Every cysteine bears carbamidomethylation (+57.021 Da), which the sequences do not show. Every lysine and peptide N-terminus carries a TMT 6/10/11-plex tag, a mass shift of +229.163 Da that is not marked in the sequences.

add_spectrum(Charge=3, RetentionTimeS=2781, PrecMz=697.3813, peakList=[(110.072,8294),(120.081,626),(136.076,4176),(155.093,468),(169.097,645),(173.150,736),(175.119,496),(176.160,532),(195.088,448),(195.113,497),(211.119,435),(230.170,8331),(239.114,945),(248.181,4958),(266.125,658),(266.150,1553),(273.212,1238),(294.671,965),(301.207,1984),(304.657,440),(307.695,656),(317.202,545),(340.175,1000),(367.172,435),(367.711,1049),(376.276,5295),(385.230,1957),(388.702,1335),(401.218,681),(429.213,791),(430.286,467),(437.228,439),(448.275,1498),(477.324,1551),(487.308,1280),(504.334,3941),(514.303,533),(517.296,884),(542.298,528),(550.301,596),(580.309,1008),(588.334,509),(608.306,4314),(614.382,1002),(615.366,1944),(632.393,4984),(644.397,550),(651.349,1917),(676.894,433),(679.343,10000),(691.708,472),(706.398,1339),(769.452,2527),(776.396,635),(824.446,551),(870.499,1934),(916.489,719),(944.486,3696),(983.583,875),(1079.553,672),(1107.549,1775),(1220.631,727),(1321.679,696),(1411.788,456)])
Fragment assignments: 110.07 immonium H; 120.08 immonium F; 136.08 immonium Y; 169.10 int AP; 195.11 int PP; 211.12 int TH-CO; 230.17 cleaved tag; 239.11 int TH; 266.13 int HQ; 266.15 int APP; 273.21 a_1+; 301.21 b_1+; 367.17 int THQ; 376.28 y_1+; 385.23 y_4++; 429.21 int PPAY; 448.28 b_2+; 487.31 y_2-NH3+; 504.33 y_2+; 542.30 int PPAYL; 580.31 a_3+; 608.31 b_3+; 614.38 y_3-H2O+; 615.37 y_3-NH3+; 632.39 y_3+; 651.35 a_4+; 679.34 b_4+; 691.71 parent-NH3+++; 706.40 y_10++; 769.45 y_4+; 776.40 b_5+; 870.50 y_5+; 916.49 a_7+; 944.49 b_7+; 983.58 y_6+; 1079.55 a_8+; 1107.55 b_8+; 1220.63 b_9+; 1321.68 b_10+; 1411.79 y_10+
Candidate peptides:
  AFCAPPAYLTHQQK [confident]
Theoretical neutral mass: 2089.1185 Da | Explained intensity: 81% | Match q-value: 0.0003 | Protein's organism: Mus musculus | Residues whose order the peaks leave open: P6-A7

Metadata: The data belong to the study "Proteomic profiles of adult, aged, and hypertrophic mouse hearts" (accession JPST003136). Material from Mus musculus was analysed. Recorded for this sample: strain: C57BL/6J; material: heart left ventricle. Proteolysis: trypsin. Run on Q Exactive, fragmented with HCD.